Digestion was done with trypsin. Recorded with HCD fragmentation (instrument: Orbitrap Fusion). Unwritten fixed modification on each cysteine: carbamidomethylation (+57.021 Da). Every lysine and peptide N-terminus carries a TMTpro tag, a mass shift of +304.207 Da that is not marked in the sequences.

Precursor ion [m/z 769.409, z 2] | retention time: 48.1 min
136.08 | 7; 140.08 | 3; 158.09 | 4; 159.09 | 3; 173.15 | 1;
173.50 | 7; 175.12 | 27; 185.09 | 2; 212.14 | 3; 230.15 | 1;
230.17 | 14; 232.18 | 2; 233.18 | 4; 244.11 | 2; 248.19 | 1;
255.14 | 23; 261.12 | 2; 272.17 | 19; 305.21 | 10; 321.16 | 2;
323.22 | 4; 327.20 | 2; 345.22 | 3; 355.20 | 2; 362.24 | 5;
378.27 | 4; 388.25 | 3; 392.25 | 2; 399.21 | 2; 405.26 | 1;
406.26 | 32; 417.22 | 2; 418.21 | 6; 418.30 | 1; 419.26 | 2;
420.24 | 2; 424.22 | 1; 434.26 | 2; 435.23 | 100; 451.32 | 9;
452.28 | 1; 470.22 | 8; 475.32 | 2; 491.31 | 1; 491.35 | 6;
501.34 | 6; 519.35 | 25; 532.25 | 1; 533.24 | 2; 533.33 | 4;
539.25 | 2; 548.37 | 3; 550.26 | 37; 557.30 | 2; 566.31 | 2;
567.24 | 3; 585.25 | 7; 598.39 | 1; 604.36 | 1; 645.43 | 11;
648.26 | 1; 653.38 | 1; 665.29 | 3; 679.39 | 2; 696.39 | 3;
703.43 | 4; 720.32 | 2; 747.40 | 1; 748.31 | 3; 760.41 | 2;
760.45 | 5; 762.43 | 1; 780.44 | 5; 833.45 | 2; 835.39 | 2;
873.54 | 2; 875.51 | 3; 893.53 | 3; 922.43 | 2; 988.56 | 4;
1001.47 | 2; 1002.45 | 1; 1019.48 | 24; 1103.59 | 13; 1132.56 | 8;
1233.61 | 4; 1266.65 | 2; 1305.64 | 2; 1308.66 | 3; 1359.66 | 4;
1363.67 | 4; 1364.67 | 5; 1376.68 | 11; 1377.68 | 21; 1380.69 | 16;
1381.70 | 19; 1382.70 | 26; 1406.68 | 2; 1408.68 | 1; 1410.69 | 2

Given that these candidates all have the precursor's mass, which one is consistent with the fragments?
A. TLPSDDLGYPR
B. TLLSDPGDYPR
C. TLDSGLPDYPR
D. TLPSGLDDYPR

Result: D, TLPSGLDDYPR. Matched fragment ions of the b and y series: 13 for A, 11 for B, 12 for C and 17 for D.

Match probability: 99%
Fragment annotation: 175.12: y1, 272.17: y2, 435.23: y3, 550.26: y4, 665.29: y5, 835.39: y7, 922.43: y8, 1019.48: y9, 1132.56: y10, 406.26: b1, 519.35: b2, 703.43: b4, 760.45: b5, 873.54: b6, 988.56: b7, 1103.59: b8, 1266.65: b9, 158.09: y1-NH3, 255.14: y2-NH3, 417.22: y3-H2O, 532.25: y4-H2O, 533.24: y4-NH3, 648.26: y5-NH3, 1001.47: y9-H2O, 1002.45: y9-NH3, 501.34: b2-H2O, 598.39: b3-H2O, 378.27: a1, 491.35: a2, 760.41: prec-H2O++, 185.09: int(PS), 261.12: int(YP), 355.20: int(LPSG), 470.22: int(PSGLD), 585.25: int(PSGLDD), 136.08: Y immonium, 305.21: cleaved tag